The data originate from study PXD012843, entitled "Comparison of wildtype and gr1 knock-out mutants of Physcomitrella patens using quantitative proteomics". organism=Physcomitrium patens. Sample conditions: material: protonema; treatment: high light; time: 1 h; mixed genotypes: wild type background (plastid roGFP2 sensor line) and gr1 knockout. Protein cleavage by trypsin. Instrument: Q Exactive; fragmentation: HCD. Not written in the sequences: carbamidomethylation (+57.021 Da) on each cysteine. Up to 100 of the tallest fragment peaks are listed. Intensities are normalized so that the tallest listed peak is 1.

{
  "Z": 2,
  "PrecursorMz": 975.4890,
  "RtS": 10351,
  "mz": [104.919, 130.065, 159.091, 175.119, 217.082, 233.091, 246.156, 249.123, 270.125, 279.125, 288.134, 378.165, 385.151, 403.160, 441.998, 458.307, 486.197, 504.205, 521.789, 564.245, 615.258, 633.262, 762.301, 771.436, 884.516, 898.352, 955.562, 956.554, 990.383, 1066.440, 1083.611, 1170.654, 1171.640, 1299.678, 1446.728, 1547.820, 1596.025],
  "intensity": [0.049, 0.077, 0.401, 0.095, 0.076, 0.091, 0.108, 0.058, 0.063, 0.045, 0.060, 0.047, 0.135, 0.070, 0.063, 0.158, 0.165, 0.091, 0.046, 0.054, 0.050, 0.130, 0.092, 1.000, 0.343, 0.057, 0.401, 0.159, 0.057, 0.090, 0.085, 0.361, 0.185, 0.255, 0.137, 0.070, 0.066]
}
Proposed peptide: DTWTFESQALPTDLVAR
Certainty: 0.99
Alternatives: n/a
Modifications: none
Elemental formula: C87H132N22O29
Monoisotopic mass: 1948.9531 Da
Precursor error: +5.3 ppm
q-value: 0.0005
Ions assigned: 159.09 = imm(W), 175.12 = y1+, 217.08 = b2+, 246.16 = y2+, 249.12 = internal TF, 270.13 = internal TW-H2O, 288.13 = internal TW, 378.17 = internal TFE, 385.15 = b3-H2O+, 403.16 = b3+, 458.31 = y4+, 486.20 = b4-H2O+, 504.21 = b4+, 564.25 = internal WTFE, 633.26 = b5-H2O+, 762.30 = b6-H2O+, 771.44 = y7+, 884.52 = y8+, 955.56 = y9+, 1066.44 = b9+, 1083.61 = y10+, 1170.65 = y11+, 1299.68 = y12+, 1547.82 = y14+